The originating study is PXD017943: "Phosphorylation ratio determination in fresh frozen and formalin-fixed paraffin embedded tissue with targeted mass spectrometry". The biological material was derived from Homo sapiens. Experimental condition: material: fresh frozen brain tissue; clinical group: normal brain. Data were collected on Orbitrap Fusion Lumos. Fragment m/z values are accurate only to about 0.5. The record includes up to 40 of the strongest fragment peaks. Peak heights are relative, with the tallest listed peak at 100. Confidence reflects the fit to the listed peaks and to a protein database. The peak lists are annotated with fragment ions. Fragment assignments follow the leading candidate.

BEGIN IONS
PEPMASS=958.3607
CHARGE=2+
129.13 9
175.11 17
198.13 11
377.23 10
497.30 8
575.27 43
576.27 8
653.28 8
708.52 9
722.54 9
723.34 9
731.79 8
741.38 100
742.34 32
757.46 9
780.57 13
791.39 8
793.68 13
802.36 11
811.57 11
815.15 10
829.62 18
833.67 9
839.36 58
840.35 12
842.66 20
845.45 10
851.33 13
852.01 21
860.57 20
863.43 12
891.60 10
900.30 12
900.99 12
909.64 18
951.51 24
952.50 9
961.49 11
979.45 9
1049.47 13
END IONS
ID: unknown